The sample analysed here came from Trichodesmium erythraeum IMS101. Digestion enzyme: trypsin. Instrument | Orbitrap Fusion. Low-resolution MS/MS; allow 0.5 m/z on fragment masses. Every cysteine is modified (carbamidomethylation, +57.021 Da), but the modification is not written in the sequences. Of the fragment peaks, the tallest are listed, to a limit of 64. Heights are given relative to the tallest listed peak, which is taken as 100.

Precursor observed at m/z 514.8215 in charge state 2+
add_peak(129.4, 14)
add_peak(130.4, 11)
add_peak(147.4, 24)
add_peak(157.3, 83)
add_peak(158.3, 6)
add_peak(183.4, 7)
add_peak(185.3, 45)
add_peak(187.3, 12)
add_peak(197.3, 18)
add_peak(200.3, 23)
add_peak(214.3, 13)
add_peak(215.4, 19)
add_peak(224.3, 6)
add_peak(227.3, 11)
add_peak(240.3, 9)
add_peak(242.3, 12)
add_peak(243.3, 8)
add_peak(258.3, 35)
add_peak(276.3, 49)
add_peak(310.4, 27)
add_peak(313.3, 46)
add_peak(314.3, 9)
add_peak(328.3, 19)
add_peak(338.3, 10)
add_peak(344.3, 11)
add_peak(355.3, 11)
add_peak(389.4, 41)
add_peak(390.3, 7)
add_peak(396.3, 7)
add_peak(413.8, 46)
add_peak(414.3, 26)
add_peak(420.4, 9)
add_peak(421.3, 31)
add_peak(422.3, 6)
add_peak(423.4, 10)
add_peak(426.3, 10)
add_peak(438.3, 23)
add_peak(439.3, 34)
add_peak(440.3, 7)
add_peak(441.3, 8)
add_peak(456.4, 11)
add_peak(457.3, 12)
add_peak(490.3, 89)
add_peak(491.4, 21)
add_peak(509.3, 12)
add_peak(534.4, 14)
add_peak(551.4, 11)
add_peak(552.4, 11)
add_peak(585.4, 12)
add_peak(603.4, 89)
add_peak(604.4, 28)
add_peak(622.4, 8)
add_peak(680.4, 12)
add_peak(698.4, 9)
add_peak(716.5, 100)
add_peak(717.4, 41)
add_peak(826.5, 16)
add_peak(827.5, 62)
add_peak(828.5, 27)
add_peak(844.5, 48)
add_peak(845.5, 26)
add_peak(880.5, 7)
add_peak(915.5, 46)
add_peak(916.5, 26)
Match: LAQLLTIEK (confidence 99%)
Chemical formula: C47H85N11O14; Calculated mass: 1027.6277 Da; Precursor error: +0.7 ppm; Source protein: Large ribosomal subunit protein uL29 (rpmC, Q110B5); Species: Trichodesmium erythraeum; Observed mass: 1027.628 Da; Order not shown by the fragments: none
Annotated peaks: y(1) +K (147.4), y(2) +E (276.3), y(3) +I (389.4), y(4) +T (490.3), y(5) +L (603.4), y(6) +L (716.5), y(7) +Q (844.5), y(8) +A (915.5), b(2) +LA (185.3), b(3) +Q (313.3), b(4) +L (426.3), y(5)-H2O (585.4), y(6)-H2O (698.4), y(7)-H2O (826.5), b(6)-H2O (622.4), a(2) (157.3), y(3) M+1 (390.3), y(4) M+1 (491.4), y(5) M+1 (604.4), y(6) M+1 (717.4), y(7) M+1 (845.5), y(8) M+1 (916.5)